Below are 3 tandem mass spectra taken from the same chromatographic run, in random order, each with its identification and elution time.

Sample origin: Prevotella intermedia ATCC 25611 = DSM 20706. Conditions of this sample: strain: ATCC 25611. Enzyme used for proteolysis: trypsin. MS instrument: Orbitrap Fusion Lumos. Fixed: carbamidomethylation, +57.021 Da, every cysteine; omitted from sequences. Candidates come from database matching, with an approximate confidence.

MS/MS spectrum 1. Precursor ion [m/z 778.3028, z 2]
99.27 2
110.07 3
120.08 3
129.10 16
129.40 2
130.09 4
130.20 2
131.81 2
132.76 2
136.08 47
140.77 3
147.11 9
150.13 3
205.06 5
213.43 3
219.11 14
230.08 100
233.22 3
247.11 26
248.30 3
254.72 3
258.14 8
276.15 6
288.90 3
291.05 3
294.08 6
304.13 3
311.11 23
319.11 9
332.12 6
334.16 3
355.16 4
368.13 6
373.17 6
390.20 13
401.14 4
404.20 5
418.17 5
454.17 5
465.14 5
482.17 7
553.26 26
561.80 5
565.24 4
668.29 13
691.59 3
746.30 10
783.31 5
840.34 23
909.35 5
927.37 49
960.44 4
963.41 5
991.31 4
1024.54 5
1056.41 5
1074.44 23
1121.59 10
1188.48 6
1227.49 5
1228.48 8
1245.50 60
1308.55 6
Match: YM(+15.99)GNFSGDN(+0.98)YNEK, probability 99%
Annotation: 120.08 [imm(F)], 129.10 [y1-H2O+], 130.09 [y1-NH3+], 136.08 [imm(Y)], 147.11 [y1+], 205.06 [int(M(+15.99)G)], 247.11 [b2-CH4SO+], 258.14 [y2-H2O+], 276.15 [y2+], 304.13 [b3-CH4SO+], 311.11 [b2+], 319.11 [int(M(+15.99)GN)], 368.13 [b3+], 373.17 [y3-NH3+], 390.20 [y3+], 418.17 [b4-CH4SO+], 454.17 [a4+], 465.14 [b4-NH3+], 482.17 [b4+], 553.26 [y4+], 565.24 [b5-CH4SO+], 668.29 [y5+], 746.30 [parent-CH4SO++], 783.31 [y6+], 840.34 [y7+], 909.35 [y8-H2O+], 927.37 [y8+], 1074.44 [y9+], 1188.48 [y10+], 1227.49 [y11-H2O+], 1228.48 [y11-NH3+], 1245.50 [y11+]
Eluted at 26.8 min

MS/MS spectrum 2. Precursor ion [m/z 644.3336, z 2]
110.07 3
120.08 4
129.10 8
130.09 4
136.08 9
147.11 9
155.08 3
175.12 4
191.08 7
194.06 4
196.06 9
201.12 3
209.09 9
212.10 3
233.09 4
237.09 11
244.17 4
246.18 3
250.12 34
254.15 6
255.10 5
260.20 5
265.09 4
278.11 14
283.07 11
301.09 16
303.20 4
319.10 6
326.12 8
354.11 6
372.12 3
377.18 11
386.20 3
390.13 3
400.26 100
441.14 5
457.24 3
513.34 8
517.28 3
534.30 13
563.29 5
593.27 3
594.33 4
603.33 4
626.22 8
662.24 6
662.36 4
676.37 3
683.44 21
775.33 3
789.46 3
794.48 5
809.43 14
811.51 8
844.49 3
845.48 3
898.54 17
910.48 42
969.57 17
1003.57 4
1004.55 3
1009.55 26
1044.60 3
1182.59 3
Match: (+42.01)-EM(+15.99)ASQGLIPGVK, probability 85%; else anything else, probability 15%
Annotation: 129.10 [y1-H2O+], 130.09 [y1-NH3+], 147.11 [y1+], 155.08 [int(PG)], 246.18 [y2+], 254.15 [int(PGV)], 255.10 [b2-CH4SO+], 301.09 [b2-H2O+], 303.20 [y3+], 319.10 [b2+], 372.12 [b3-H2O+], 386.20 [int(SQGL)], 390.13 [b3+], 400.26 [y4+], 513.34 [y5+], 662.24 [b6+], 683.44 [y7+], 775.33 [b7+], 794.48 [y8-NH3+], 811.51 [y8+], 898.54 [y9+], 969.57 [y10+]
Eluted at 41.5 min

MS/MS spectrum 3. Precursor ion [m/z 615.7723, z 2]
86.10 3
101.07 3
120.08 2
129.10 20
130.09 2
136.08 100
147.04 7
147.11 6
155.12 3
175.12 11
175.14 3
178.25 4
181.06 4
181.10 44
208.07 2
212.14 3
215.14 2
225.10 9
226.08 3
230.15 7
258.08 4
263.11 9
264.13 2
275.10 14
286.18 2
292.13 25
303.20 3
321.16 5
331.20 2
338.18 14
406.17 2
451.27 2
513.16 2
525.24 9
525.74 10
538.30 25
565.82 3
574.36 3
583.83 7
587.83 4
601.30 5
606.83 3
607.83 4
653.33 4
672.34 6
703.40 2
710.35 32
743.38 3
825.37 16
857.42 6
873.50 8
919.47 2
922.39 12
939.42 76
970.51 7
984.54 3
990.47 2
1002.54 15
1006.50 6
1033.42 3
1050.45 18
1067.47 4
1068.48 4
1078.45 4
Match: YQNDGDSIYR, probability 99%
Annotation: 86.10 [imm(L/I)], 101.07 [imm(Q)], 136.08 [imm(Y)], 175.12 [y1+], 264.13 [a2+], 275.10 [b2-NH3+], 292.13 [b2+], 321.16 [y2-NH3+], 338.18 [y2+], 406.17 [b3+], 451.27 [y3+], 525.24 [y9-H2O++], 525.74 [y9-H2O++ iso1], 538.30 [y4+], 653.33 [y5+], 710.35 [y6+], 825.37 [y7+], 922.39 [y8-NH3+], 939.42 [y8+], 1050.45 [y9-NH3+], 1067.47 [y9+], 1068.48 [y9+ iso1]
Eluted at 25.6 min